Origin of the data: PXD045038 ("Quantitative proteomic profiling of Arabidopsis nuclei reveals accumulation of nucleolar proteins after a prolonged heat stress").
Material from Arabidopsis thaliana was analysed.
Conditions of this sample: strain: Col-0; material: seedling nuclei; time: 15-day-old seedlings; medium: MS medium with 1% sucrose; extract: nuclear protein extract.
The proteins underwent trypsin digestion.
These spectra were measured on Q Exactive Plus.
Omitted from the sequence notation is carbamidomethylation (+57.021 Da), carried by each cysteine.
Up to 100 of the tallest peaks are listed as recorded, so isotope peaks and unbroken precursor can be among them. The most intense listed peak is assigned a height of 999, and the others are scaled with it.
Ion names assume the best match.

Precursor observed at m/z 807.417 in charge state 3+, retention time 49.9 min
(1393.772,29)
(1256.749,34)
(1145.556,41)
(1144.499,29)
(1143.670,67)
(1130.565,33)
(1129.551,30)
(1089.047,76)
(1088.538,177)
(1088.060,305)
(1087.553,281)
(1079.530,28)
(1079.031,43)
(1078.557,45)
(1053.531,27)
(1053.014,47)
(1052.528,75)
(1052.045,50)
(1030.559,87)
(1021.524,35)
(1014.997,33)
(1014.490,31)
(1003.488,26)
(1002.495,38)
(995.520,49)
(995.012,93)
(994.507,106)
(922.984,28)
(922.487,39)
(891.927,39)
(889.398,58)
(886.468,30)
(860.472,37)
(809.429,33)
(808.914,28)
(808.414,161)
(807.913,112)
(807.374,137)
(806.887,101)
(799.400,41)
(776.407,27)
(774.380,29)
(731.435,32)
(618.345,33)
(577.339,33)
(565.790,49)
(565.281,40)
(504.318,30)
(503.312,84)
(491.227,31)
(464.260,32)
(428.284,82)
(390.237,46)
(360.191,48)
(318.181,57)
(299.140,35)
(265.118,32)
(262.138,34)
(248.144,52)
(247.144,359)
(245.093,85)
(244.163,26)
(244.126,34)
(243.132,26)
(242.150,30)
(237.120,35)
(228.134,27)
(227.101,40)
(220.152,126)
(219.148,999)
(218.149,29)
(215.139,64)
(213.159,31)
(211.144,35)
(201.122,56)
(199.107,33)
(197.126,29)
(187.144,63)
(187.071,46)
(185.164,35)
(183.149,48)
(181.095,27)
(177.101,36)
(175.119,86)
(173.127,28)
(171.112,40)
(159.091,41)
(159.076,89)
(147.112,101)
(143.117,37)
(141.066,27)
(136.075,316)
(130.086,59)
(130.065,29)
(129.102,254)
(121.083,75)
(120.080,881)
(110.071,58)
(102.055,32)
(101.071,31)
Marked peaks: immonium E = 102.055, immonium H = 110.071, immonium F = 120.080, immonium F isotope = 121.083, y1-H2O+ = 129.102, y1-NH3+ = 130.086, immonium Y = 136.075, internal VA-CO = 143.117, y1+ = 147.112, internal AD-CO = 159.076, internal VA = 171.112, internal AD = 187.071, internal LE-CO = 215.139, a2+ = 219.148, a2+ isotope = 220.152, internal LE = 243.132, y2-H2O+ = 244.126, b2+ = 247.144, y2+ = 262.138, internal YT = 265.118, b3+ = 318.181, y3+ = 390.237, y4+ = 503.312, y4+ isotope = 504.318, y5+ = 618.345, y6+ = 731.435, y7+ = 860.472, y16++ = 922.487, y16++ isotope = 922.984, y18++ = 994.507, y18++ isotope = 995.012, y18++ 2nd isotope = 995.520, y9+ = 1030.559, y19++ = 1052.045, y20-H2O++ = 1078.557, y20-NH3++ = 1079.031, y20-NH3++ isotope = 1079.530, y20++ = 1087.553, y20++ isotope = 1088.060, y10+ = 1143.670, y11+ = 1256.749
Proposed peptide: FVADGSGEYTHLLGLELDLKDK
Posterior probability: 99%
Alternative assignments: nothing close
Modifications: none | Formula: C109H170N26O36 | Matched intensity: 65% | Cleavages seen: 14 of 21 | Observed mass: 2419.229 Da